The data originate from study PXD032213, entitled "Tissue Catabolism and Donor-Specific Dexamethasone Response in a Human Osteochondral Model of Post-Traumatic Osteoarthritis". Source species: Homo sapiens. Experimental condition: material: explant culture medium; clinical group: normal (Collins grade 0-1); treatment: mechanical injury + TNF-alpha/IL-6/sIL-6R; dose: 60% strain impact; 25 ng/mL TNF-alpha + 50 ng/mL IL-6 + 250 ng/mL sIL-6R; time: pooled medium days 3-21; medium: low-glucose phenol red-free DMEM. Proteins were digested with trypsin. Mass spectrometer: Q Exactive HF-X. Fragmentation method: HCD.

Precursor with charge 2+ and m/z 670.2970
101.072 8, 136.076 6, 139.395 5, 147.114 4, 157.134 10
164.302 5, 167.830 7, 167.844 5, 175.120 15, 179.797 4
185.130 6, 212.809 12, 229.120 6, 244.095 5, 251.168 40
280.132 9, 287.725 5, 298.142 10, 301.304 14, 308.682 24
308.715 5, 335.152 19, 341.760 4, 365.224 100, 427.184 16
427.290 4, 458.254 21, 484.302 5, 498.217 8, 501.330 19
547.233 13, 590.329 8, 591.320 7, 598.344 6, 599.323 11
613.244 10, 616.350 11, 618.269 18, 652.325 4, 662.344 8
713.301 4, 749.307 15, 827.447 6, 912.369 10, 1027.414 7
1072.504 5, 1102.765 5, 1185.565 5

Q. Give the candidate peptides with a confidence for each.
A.
1. ALQDYMAPDC(cam)R [confident, 99%]

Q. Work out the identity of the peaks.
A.
335.152	y2+
618.269	y5+
175.120	y1+
749.307	y6+
547.233	y4+
157.134	a2+
912.369	y7+
101.072	imm Q
1027.414	y8+
136.076	imm Y
185.130	b2+

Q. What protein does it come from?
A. Melanoma-derived growth regulatory protein (MIA, Q16674), residues 50 to 60.

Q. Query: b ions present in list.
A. b2.

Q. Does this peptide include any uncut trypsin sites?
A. No, none.